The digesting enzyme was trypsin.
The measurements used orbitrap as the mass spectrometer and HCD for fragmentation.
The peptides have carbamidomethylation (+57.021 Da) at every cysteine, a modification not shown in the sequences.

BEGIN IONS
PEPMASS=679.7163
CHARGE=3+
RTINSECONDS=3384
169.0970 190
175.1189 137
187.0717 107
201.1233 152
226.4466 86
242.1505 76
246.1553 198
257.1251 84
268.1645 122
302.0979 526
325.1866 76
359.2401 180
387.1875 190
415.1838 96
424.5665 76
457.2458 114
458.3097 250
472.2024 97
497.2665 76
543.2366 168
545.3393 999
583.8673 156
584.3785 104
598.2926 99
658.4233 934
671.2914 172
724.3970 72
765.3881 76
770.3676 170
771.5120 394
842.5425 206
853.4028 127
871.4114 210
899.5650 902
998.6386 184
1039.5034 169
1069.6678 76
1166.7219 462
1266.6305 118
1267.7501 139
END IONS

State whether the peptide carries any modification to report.
No, none.

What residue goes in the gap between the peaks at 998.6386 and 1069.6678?
Taking the difference yields 71.0292, in agreement with alanine (A), residue mass 71.0371.

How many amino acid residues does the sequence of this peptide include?
Number of residues: 22.

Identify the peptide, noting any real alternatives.
ADDIGAGAVTPAVGALLSVLAR
Chance of being right: 99%

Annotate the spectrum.
y1 (175.1189), y2 (246.1553), y3 (359.2401), y4 (458.3097), y5 (545.3393), y6 (658.4233), y7 (771.5120), y8 (842.5425), y9 (899.5650), y10 (998.6386), y11 (1069.6678), y12 (1166.7219), y12(2+) (583.8673), b2 (187.0717), b3 (302.0979), b4 (415.1838), b5 (472.2024), b6 (543.2366), b8 (671.2914), b9 (770.3676), b10 (871.4114), b12 (1039.5034), b15 (1266.6305), b10-H2O (853.4028), a4 (387.1875), internal-PA (169.0970), internal-VT (201.1233), internal-IGA (242.1505), internal-GAGA (257.1251), internal-PAV (268.1645), internal-PAVG (325.1866)

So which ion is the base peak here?
The peak at m/z 545.3393 belongs to y5, i.e. the last 5 residues (SVLAR), charge 1+.

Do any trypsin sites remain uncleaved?
The peptide contains none.